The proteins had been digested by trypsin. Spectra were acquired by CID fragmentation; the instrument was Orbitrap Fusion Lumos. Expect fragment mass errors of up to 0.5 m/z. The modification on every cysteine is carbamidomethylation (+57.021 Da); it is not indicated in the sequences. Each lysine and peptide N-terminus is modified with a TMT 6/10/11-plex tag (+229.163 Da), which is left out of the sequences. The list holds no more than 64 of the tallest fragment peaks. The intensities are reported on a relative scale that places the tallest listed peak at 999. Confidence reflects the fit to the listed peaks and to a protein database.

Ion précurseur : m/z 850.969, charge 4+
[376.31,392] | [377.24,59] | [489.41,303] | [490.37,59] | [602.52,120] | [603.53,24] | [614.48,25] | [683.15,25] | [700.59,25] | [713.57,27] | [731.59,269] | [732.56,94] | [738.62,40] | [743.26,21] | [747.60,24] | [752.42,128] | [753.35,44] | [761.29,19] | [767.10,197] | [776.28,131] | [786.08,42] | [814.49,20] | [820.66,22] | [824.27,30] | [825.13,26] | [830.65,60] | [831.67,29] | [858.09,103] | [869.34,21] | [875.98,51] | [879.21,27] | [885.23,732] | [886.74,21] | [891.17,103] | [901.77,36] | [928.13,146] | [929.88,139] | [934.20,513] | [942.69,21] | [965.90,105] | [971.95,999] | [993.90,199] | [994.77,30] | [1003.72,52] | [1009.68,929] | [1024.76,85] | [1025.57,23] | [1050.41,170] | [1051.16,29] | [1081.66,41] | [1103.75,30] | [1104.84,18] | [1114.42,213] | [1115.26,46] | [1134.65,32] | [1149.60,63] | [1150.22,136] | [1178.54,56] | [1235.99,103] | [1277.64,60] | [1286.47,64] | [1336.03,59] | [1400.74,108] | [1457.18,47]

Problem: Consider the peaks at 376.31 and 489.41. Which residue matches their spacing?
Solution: For a gap of 113.10, the match is leucine or isoleucine (L/I), with residue mass 113.08.

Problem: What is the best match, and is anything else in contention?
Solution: {"NYSGTPPPALHEGPPLQLQAGDTVELLK": 0.99}

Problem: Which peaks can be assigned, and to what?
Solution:
376.31: y1
377.24: y1 13C
489.41: y2
602.52: y3
603.53: y3 13C
713.57: y4-18
731.59: y4
732.56: y4 13C
747.60: b12^2+
752.42: b5
753.35: b5 13C
776.28: b13^2+
830.65: y5
831.67: y5 13C
929.88: b16^2+
965.90: y26^3+
993.90: b17^2+
1050.41: b18^2+
1103.75: y8
1104.84: y8 13C
1114.42: b19^2+
1149.60: b20^2+
1235.99: b22^2+

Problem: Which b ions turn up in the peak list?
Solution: b5, b12, b13, b16, b17, b18, b19, b20 and b22.

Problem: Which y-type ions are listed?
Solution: y1, y2, y3, y4, y5, y8 and y26.